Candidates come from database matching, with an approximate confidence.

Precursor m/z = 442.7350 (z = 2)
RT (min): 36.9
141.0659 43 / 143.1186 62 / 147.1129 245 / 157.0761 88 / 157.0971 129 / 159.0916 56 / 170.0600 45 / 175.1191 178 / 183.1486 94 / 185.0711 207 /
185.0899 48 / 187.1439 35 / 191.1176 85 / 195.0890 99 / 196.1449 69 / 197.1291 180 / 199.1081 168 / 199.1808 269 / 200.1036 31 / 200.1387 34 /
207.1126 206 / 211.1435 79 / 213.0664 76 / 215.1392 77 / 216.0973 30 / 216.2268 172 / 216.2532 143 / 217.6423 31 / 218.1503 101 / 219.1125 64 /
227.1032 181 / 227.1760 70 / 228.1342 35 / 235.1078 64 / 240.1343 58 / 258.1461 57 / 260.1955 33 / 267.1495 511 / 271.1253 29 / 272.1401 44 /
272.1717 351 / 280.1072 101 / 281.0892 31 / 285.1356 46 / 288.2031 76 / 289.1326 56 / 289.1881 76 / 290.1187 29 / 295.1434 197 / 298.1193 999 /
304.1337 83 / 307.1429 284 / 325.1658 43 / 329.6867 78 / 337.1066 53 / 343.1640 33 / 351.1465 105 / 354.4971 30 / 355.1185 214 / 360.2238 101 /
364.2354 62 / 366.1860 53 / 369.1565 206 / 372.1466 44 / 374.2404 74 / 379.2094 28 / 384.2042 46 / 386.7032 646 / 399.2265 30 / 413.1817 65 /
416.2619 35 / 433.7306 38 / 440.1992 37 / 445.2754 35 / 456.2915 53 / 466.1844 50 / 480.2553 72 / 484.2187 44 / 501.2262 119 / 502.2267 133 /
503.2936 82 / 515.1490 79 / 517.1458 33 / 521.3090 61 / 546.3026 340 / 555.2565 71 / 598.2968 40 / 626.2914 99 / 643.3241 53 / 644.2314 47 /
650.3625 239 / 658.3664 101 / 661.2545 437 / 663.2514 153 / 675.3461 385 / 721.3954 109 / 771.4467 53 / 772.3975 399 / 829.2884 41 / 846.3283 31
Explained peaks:
| m/z | ion |
|---|---|
| 175.12 | y1 +R |
| 288.20 | y2 +L |
| 416.26 | y3 +Q |
| 503.29 | y4 +S |
| 650.36 | y5 +F |
| 721.40 | y6 +A |
| 235.11 | b2 +YA |
| 207.11 | a2 |
| 433.73 | prec-H2O++ |
Suggested sequence: YAFSQLR, probability 0.90
Monoisotopic mass: 883.4552 Da
Bond coverage: 6 of 6
Protein match: Cytoplasmic dynein 2 heavy chain 1 (DYNC2H1, A0AAA9TWT4)
Position in protein: 2303-2309
Species: Bos taurus
Measured neutral mass: 883.455 Da

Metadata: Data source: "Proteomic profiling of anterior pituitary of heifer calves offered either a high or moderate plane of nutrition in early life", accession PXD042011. Species of origin: Bos taurus. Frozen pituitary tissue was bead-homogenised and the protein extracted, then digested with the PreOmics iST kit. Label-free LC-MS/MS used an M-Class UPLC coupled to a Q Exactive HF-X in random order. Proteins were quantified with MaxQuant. Sample details: material: anterior pituitary; treatment: high plane of nutrition; time: 21 weeks of age. Proteolysis was carried out with trypsin. MS/MS fragmentation: HCD.